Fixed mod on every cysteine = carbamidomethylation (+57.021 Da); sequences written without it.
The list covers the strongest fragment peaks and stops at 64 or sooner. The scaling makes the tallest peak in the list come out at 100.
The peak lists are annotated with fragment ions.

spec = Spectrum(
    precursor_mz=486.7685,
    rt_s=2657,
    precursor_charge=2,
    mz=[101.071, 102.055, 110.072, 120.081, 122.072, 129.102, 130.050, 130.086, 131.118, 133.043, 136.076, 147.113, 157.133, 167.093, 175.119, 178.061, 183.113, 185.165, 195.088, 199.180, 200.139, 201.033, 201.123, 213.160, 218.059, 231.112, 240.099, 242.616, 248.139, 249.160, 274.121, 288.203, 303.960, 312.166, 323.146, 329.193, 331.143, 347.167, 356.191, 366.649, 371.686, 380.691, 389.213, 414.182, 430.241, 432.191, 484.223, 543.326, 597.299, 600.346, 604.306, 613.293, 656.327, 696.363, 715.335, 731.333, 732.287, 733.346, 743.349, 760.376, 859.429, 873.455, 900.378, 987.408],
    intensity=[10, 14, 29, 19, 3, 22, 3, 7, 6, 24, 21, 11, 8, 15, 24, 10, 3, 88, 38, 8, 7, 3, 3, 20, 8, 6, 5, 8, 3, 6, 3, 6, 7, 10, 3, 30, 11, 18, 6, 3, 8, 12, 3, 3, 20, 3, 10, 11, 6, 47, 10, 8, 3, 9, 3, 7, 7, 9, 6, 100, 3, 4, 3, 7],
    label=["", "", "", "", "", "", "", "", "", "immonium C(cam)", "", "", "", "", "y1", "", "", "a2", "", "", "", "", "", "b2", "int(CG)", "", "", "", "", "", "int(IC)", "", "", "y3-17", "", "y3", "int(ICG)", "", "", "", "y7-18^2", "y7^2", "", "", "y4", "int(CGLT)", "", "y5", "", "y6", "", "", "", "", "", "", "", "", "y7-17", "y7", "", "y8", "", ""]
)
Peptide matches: {"VICGLTPGR": "99%"}
Modifications: only the fixed ones
Precursor error: +0.2 ppm
Explained intensity: 51%
Bond coverage: 7 of 8
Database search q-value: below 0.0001
From protein: Kinesin-like protein KIF23 (Kif23, E9Q5G3)
Protein's organism: Mus musculus
Observed mass: 971.522 Da

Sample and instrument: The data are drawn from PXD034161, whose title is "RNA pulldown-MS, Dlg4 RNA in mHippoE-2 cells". In terms of species, the sample is from Mus musculus. Sample conditions: strain: mHippoE-2; material: hippocampal cell line lysate; extract: RNA pulldown, streptavidin-agarose, biotin elution. The digesting enzyme was trypsin. MS/MS acquired on Q Exactive HF.